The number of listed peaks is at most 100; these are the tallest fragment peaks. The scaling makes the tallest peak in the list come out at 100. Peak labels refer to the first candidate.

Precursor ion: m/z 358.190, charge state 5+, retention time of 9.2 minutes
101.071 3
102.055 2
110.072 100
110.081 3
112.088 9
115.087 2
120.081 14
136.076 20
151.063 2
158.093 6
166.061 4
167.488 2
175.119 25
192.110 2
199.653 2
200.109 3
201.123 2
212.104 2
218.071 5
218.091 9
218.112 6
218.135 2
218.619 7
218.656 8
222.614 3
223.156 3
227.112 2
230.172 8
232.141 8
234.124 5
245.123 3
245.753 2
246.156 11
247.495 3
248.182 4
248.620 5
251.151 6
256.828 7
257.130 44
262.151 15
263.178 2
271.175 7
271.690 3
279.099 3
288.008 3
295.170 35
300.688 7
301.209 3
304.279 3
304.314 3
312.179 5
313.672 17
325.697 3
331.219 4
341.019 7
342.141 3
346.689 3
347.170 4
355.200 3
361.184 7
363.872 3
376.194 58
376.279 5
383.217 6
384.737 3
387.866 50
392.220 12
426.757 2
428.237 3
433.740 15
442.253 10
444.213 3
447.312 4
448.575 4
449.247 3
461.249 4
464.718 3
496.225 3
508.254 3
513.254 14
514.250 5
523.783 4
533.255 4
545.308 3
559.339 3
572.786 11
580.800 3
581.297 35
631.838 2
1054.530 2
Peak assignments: 175.12: y(1); 262.15: y(2); 376.19: y(3); 513.25: y(4); 257.13: y(4)^2; 313.67: y(5)^2; 271.69: b(2)^2; 384.74: b(4)^2; 256.83: b(4)^3; 442.25: b(5)^2; 295.17: b(5)^3; 523.78: b(6)^2; 581.30: b(7)^2; 387.87: b(7)^3; 158.09: y(1)-17; 245.12: y(2)-17; 496.23: y(4)-17; 248.62: y(4)-17^2; 263.18: b(2)-17^2; 433.74: b(5)-17^2; 572.79: b(7)-17^2; 223.16: int IH-28; 251.15: int IH; 279.10: int DY; 102.06: imm(E); 110.07: imm(H); 112.09: imm(R-17); 136.08: imm(Y); 230.17: cleaved tag
Possible identities:
1) (+229.16)-RRPEDYDIHNSR (prob. 99%)
Modified residues: a TMT 6/10/11-plex tag on the N-terminus | Chemical formula: C72[13C]4H120N25[15N]O24 | Matched intensity: 67% | Bonds covered: 9 of 11 | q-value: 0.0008 | Neutral mass: 1785.914 Da

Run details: This sample is of Rattus norvegicus origin. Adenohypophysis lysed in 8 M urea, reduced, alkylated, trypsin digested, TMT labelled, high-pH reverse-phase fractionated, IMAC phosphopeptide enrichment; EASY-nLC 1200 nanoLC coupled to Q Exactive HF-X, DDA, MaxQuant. Recorded for this sample: material: adenohypophysis; multiplexed conditions: negative control and GnRH (gonadorelin) treated. Proteins were proteolysed with trypsin. Fragmentation was carried out by HCD.